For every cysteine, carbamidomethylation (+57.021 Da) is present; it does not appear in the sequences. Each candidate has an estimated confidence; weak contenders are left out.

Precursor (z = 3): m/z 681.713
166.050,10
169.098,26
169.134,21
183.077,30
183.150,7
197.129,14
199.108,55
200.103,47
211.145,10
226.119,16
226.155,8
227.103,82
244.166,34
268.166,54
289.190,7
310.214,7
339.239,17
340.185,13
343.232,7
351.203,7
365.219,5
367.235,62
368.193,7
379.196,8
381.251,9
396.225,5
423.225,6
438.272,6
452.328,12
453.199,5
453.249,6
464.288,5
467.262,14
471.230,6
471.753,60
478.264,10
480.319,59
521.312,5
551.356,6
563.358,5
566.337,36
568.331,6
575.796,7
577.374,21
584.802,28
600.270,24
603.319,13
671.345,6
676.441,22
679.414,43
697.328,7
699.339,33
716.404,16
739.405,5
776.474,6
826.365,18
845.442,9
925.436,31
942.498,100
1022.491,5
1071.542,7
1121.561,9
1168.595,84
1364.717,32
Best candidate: AQPAVVLPVPQ(+0.98)PEIMEVPK
How sure: firm
Theoretical neutral mass: 2042.1122 Da
Observed mass: 2042.117 Da
Peak labels: y8 (942.498); y10 (1168.595); int PQ(+0.98) (227.103); int PAVV (367.235); y8(2+) (471.753); int PAVVL (480.319); int PQ(+0.98)-28 (199.108); int PAV (268.166); b2 (200.103); b7 (679.414); b6 (566.337); y2 (244.166); int PEIMEV (699.339); y12 (1364.717); b2-17 (183.077); y10(2+) (584.802); int PA (169.098); int PEIME (600.270); int PV-28 (169.134); int PAVVLP (577.374); int QP (226.119); y6 (716.404); int PV (197.129); b5 (467.262); y5 (603.319); int PEI (340.185); int LP (211.145); y7 (845.442); y2-18 (226.155); y10-18(2+) (575.796); y9 (1071.542); y3 (343.232); int VLP (310.214); b4 (368.193); int PQ(+0.98)PEIM (697.328); int LP-28 (183.150); b8 (776.474); y7(2+) (423.225); int PEIM (471.230); y13(2+) (739.405); int PQ(+0.98)PE (453.199); int QPAV (396.225)

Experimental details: Organism(s): Homo sapiens. The study asks whether peptides from dietary cow's milk proteins pass into human breast milk. Breast milk from mothers drinking a cup of bovine milk daily was compared, in blinded assays, with milk from mothers on a strict dairy-free diet, using LC-MS/MS peptide identification alongside Western blot and ELISA. Sample details: material: breast milk. Fragmentation used: HCD.